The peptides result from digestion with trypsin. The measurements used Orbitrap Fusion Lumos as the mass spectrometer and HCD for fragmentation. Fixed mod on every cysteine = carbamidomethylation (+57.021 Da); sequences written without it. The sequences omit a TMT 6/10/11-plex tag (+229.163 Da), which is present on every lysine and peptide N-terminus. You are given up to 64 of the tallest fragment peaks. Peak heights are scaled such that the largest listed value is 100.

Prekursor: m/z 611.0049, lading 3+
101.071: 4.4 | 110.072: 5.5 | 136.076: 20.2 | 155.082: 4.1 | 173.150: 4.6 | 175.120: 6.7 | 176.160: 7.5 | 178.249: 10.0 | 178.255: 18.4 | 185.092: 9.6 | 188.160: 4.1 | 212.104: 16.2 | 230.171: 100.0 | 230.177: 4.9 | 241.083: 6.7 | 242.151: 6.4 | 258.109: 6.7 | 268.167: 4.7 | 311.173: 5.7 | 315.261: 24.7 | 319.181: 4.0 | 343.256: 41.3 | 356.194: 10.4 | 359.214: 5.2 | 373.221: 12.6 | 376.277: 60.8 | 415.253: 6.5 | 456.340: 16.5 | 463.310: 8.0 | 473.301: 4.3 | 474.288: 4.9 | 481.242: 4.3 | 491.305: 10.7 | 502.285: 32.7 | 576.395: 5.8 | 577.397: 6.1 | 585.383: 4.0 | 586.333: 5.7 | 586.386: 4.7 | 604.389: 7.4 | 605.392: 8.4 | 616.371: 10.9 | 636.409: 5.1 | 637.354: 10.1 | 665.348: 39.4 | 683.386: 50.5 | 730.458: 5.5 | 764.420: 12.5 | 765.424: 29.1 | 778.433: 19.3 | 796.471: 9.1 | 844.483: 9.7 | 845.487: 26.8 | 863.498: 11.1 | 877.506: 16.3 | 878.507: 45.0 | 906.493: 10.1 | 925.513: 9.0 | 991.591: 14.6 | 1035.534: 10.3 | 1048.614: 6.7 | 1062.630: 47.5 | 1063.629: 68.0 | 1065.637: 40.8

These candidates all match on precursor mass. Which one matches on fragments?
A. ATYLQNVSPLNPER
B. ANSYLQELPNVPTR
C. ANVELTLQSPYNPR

B
Series b and y, matched ions: 1 for A, 12 for B and 2 for C.

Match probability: 0.99
Interpreted peaks:
101.071: Imm-Q
136.076: Imm-Y
175.120: y1
230.171: tag ion
311.173: int. PNV
356.194: y3-NH3
373.221: y3
415.253: b2
474.288: a3
502.285: b3
586.333: y5
637.354: a4
665.348: b4
683.386: y6
778.433: b5
796.471: y7
906.493: b6
925.513: y8
1035.534: b7